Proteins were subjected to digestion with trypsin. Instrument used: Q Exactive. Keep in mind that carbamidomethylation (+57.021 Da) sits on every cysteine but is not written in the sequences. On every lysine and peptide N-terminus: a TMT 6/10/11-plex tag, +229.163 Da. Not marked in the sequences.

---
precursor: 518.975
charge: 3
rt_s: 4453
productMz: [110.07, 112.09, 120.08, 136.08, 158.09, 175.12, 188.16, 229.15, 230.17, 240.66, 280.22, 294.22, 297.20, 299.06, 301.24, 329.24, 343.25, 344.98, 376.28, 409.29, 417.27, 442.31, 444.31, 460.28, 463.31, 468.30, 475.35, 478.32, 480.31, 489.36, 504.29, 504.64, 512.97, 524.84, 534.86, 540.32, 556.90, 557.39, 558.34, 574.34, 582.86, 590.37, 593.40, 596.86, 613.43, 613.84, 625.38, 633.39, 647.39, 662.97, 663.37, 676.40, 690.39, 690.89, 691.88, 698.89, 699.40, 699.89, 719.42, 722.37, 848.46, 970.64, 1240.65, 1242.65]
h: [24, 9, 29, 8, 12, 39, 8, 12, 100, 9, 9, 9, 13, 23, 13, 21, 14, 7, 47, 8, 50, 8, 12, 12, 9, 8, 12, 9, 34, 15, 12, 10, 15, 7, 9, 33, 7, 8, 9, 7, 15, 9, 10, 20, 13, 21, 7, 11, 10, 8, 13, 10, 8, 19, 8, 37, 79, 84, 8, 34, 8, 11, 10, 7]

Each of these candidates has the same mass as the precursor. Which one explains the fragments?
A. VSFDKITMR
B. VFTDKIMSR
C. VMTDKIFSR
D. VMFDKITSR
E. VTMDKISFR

It is D, VMFDKITSR. Looking at matched b and y ions, we get 5 for A, 5 for B, 6 for C, 9 for D and 4 for E.

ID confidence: confident
Peaks accounted for: Imm-R-NH3 at 112.09; Imm-F at 120.08; y1-NH3 at 158.09; y1 at 175.12; tag ion at 230.17; a1 at 301.24; b1 at 329.24; y5^2+ at 417.27; b2 at 460.28; prec-H2O^3+ at 512.97; b5^2+ at 540.32; b6^2+ at 596.86; y8^2+ at 613.84; b7^2+ at 647.39; b4 at 722.37